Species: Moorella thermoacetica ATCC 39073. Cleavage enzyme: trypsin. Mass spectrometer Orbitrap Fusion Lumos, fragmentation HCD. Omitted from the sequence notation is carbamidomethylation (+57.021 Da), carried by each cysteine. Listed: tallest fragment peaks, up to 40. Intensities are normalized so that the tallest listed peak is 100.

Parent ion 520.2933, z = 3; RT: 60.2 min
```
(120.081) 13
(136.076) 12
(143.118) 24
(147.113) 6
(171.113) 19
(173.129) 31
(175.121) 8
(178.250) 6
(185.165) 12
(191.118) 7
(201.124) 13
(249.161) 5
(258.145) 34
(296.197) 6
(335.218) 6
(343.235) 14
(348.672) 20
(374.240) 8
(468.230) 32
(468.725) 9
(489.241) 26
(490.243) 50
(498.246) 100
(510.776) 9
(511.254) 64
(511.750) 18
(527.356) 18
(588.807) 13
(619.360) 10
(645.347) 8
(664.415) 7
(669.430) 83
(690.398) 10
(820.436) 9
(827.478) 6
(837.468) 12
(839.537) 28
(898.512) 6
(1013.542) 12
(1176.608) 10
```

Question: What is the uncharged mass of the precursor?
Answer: 1557.858 Da, the result of (m/z minus 1.00728) times 3.

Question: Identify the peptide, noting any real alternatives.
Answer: VAVLYDAYHPAVLK [99%]

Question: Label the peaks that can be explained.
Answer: 136.076 Imm-Y | 143.118 a2 | 147.113 y1 | 171.113 b2 | 527.356 y5 | 588.807 y10^2 | 645.347 y11^2 | 664.415 y6 | 827.478 y7 | 898.512 y8 | 1013.542 y9 | 1176.608 y10